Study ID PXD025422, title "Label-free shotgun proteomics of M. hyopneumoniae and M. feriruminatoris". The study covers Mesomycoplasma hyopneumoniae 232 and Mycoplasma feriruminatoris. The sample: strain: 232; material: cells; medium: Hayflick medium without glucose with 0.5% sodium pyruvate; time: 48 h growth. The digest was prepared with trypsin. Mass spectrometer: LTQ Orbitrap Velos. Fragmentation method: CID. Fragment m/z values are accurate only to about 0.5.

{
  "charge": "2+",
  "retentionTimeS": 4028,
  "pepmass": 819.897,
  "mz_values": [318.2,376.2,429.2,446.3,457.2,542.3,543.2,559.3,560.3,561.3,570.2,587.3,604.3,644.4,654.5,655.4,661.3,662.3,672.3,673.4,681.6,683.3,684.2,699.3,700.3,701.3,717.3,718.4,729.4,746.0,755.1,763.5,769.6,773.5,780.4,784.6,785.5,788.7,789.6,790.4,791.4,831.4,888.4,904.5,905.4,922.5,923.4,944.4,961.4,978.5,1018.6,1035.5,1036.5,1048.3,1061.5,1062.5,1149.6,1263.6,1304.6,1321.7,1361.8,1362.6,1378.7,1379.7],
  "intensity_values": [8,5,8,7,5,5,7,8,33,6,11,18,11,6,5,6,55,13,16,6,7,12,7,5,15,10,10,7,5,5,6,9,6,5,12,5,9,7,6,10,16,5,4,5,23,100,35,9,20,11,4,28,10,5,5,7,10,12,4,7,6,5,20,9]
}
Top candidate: IFDNNLNFTNQGNK
Reliability: 0.99
Calculated monoisotopic mass: 1637.7798 Da
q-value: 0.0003
Measured neutral mass: 1637.779 Da
Residues whose order the peaks leave open: F2-D3, G12-K14
Matched peaks:
- 318.2: y3
- 376.2: b3
- 429.2: y4-NH3
- 446.3: y4
- 542.3: y5-H2O
- 543.2: y5-NH3
- 560.3: y5
- 561.3: y5 iso1
- 587.3: b5-NH3
- 604.3: b5
- 644.4: y6-NH3
- 661.3: y6
- 662.3: y6 iso1
- 699.3: b6-H2O
- 700.3: b6-NH3
- 717.3: b6
- 763.5: y13^2
- 790.4: y7-H2O
- 791.4: y7-NH3
- 831.4: b7
- 904.5: y8-H2O
- 905.4: y8-NH3
- 922.5: y8
- 923.4: y8 iso1
- 961.4: b8-NH3
- 978.5: b8
- 1018.6: y9-NH3
- 1035.5: y9
- 1036.5: y9 iso1
- 1061.5: b9-H2O
- 1062.5: b9-NH3
- 1149.6: y10
- 1263.6: y11
- 1304.6: b11-NH3
- 1321.7: b11
- 1378.7: y12 or b12